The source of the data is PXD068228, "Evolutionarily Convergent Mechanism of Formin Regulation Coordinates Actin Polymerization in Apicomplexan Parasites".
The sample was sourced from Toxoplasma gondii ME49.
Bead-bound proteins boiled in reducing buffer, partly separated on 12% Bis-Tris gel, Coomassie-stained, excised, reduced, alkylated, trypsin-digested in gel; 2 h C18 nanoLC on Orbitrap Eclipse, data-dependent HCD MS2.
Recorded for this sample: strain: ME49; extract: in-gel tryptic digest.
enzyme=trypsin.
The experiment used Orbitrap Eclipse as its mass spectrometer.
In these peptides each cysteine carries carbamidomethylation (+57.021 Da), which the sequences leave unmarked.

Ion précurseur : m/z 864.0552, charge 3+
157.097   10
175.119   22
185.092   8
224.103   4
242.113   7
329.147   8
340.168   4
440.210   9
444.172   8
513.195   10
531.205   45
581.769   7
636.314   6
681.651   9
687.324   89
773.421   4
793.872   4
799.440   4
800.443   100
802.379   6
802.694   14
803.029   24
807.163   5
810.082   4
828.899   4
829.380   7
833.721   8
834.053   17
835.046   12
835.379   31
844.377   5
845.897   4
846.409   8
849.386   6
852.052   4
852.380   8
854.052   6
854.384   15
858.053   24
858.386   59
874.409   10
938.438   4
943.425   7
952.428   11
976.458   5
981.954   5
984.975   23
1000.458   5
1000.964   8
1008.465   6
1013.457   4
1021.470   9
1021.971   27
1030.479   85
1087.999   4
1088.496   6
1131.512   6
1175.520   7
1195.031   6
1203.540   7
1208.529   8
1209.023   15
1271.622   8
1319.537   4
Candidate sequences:
  SPGSSDPSQGSPTSRPGEAETSCRR: confident
Modified residues: only the fixed ones
Chemical formula: C100H164N36O43S
Error: -1.4 ppm
Explained intensity: 57%
Cleavages seen: 16 of 24
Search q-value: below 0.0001
Protein's organism: Toxoplasma gondii
Observed mass: 2589.144 Da
Stretches of unproven order: P12-R15, P16-G17, A19-E20, T21-R24
Ions assigned: [(157.097, "a2"), (175.119, "y1"), (185.092, "b2"), (224.103, "b3-H2O"), (242.113, "b3"), (329.147, "b4"), (340.168, "y5 2+"), (440.210, "y7 2+"), (444.172, "int(PGSSD)"), (513.195, "b6-H2O"), (531.205, "b6"), (581.769, "y10 2+"), (793.872, "y14-NH3 2+"), (802.379, "y14 2+"), (802.694, "y23 3+"), (803.029, "y23 3+ 13C"), (835.046, "y24 3+"), (835.379, "y24 3+ 13C"), (845.897, "y15 2+"), (858.053, "precursor-H2O 3+"), (858.386, "precursor-NH3 3+"), (874.409, "y16 2+"), (938.438, "y17 2+"), (981.954, "y18 2+"), (1008.465, "y8"), (1021.470, "y19-H2O 2+"), (1021.971, "y19-NH3 2+"), (1030.479, "y19 2+"), (1087.999, "y20 2+"), (1088.496, "y20 2+ 13C"), (1131.512, "y21 2+"), (1195.031, "y23-NH3 2+"), (1203.540, "y23 2+"), (1208.529, "b24 2+"), (1209.023, "b24 2+ 13C")]